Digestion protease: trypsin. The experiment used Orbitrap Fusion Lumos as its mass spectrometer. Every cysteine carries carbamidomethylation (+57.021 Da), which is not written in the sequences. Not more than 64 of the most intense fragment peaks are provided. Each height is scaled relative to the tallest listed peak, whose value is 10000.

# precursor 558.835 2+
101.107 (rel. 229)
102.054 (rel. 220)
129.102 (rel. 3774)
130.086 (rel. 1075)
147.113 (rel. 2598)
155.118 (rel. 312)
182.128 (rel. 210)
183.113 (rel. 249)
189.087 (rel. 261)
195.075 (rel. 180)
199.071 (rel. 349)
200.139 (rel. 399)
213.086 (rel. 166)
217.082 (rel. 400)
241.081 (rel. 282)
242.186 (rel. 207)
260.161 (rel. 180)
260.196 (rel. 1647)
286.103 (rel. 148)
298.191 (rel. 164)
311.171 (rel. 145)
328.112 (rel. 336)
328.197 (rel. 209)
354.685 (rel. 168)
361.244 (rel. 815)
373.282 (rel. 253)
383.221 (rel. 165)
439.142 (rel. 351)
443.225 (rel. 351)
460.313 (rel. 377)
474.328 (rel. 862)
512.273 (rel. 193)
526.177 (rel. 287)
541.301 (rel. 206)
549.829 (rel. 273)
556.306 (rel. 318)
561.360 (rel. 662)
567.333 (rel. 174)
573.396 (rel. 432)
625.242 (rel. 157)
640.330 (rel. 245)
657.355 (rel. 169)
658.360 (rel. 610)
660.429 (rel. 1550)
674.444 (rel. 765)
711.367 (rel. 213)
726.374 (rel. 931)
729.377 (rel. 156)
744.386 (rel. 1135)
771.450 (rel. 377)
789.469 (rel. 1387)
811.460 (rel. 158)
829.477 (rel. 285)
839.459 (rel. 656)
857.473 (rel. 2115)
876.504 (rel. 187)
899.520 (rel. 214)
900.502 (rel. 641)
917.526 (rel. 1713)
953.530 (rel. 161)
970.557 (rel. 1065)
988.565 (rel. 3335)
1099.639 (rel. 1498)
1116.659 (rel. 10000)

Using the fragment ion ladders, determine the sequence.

Precursor record: m/z 558.835 | charge 2+ | neutral mass 1115.655 Da.

Here is the y series, read from the C-terminus and starting from water plus a proton (19.018):
y1 147.113: +128.095 = K
y2 260.196: +113.083 = L/I
y3 373.282: +113.086 = L/I
y4 460.313: +87.031 = S
y5 561.360: +101.047 = T
y6 674.444: +113.084 = L/I
y7 789.469: +115.025 = D
y8 917.526: +128.057 = Q
y9 988.565: +71.039 = A
The whole peptide (MH+) lies 128.10 above the last y ion, matching K

In the b series, reading runs from the N-terminus and begins at a proton (1.007):
b2 200.139: +199.132 = a gap consistent with A + K
b3 328.197: +128.058 = Q
b4 443.225: +115.028 = D
b5 556.306: +113.081 = L/I
b6 657.355: +101.049 = T
b7 744.386: +87.031 = S
b8 857.473: +113.087 = L/I
b9 970.557: +113.084 = L/I
Final b -> MH+ less water: 128.10 = K

The matched peptide is KAQDLTSLLK, calculated mass 1115.655 Da. Telling L from I takes more than these masses.

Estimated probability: 99%
Marked peaks:
y1: 147.113
y2: 260.196
y3: 373.282
y4: 460.313
y5: 561.360
y6: 674.444
y7: 789.469
y8: 917.526
y9: 988.565
b2: 200.139
b3: 328.197
b4: 443.225
b5: 556.306
b6: 657.355
b7: 744.386
b8: 857.473
b9: 970.557
y1-H2O: 129.102
y1-NH3: 130.086
y2-H2O: 242.186
y8-H2O: 899.520
y8-NH3: 900.502
b2-H2O: 182.128
b2-NH3: 183.113
b3-NH3: 311.171
b6-NH3: 640.330
b7-H2O: 726.374
b8-H2O: 839.459
b9-NH3: 953.530
a1: 101.107
a8: 829.477
precursor-H2O++: 549.829
precursor: 1116.659
int TS: 189.087